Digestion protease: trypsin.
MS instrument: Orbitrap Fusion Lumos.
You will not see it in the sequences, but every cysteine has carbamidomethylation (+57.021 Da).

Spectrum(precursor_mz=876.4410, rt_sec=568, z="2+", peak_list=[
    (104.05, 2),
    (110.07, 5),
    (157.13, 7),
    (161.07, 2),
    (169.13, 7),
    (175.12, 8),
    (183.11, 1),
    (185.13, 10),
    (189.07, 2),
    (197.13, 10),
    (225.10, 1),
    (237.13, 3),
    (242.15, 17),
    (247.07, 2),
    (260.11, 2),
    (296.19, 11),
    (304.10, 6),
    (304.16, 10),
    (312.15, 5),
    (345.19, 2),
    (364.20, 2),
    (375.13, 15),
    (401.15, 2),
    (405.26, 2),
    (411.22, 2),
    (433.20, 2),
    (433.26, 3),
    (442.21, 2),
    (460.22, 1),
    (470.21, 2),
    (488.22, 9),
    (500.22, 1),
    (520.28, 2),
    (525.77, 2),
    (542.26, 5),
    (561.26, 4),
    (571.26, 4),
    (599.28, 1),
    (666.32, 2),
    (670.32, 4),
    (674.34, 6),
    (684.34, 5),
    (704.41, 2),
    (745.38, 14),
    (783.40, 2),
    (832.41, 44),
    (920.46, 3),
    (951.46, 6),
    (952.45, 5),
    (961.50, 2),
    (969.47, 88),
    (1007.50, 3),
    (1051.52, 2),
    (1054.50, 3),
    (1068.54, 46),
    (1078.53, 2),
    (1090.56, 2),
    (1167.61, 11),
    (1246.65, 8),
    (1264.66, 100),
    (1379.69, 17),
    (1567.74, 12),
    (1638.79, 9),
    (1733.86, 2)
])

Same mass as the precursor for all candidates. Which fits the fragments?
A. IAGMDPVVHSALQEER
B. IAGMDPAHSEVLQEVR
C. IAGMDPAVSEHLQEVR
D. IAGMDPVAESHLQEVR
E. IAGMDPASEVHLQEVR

A, which is IAGMDPVVHSALQEER.

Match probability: 0.99
Fragment assignments: 175.12 is y1; 304.16 is y2; 561.26 is y4; 674.34 is y5; 745.38 is y6; 832.41 is y7; 969.47 is y8; 1068.54 is y9; 1167.61 is y10; 1264.66 is y11; 1379.69 is y12; 1567.74 is y14; 1638.79 is y15; 185.13 is b2; 242.15 is b3; 488.22 is b5; 684.34 is b7; 783.40 is b8; 920.46 is b9; 1007.50 is b10; 1078.53 is b11; 951.46 is y8-H2O; 952.45 is y8-NH3; 1051.52 is y9-NH3; 525.77 is y9-H2O^2; 1246.65 is y11-H2O; 470.21 is b5-H2O; 666.32 is b7-H2O; 157.13 is a2; 460.22 is a5; 161.07 is internal GM-CO; 169.13 is internal PV-CO; 189.07 is internal GM; 197.13 is internal PV; 225.10 is internal HS; 237.13 is internal VH; 247.07 is internal MD; 260.11 is internal AGM; 304.10 is internal GMD; 312.15 is internal DPV; 375.13 is internal AGMD; 401.15 is internal GMDP; 520.28 is internal PVVHS; 104.05 is imm. M; 110.07 is imm. H